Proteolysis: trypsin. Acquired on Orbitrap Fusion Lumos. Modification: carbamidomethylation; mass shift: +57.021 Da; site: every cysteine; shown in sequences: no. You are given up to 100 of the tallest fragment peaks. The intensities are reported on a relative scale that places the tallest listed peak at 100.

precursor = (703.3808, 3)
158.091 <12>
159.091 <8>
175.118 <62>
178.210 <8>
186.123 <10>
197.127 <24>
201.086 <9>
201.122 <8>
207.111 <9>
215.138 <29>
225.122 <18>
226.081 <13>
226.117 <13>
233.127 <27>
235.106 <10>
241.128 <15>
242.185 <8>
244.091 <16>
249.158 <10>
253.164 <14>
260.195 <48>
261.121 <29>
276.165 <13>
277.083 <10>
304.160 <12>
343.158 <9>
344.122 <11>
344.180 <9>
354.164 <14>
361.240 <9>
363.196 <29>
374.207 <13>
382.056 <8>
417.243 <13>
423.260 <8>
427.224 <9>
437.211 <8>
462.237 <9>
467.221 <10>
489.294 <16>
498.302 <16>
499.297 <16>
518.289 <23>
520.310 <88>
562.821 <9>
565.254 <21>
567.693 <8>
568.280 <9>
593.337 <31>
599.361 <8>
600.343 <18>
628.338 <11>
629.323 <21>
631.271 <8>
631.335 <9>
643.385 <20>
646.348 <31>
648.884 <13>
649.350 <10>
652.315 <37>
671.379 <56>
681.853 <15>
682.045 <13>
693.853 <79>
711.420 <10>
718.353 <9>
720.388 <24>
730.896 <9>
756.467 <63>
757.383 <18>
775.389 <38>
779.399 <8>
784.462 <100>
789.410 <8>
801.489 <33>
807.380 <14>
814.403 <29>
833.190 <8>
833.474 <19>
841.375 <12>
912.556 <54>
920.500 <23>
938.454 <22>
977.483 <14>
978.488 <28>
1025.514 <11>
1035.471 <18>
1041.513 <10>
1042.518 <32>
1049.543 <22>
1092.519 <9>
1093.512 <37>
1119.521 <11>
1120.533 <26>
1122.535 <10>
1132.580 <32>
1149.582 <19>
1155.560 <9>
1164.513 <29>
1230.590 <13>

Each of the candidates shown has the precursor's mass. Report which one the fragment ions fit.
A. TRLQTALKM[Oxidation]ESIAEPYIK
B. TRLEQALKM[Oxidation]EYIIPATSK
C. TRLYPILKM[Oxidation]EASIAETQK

A, which is TRLQTALKM[Oxidation]ESIAEPYIK. A count of matched b and y ions gives 15 for A, 2 for B and 1 for C.

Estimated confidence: 99%
Ion assignments: 186.123 = b3 2+, 241.128 = b2-NH3, 242.185 = y2-H2O, 260.195 = y2, 374.207 = internal-PYI, 417.243 = y7 2+, 423.260 = y3, 499.297 = b4, 520.310 = y4, 600.343 = b5, 631.335 = y5-H2O, 643.385 = a6, 649.350 = y5, 671.379 = b6, 682.045 = p-CH4SO 3+, 720.388 = y6, 756.467 = a7, 784.462 = b7, 833.474 = y7, 912.556 = b8, 920.500 = y8, 1049.543 = y9, 1132.580 = y10-CH4SO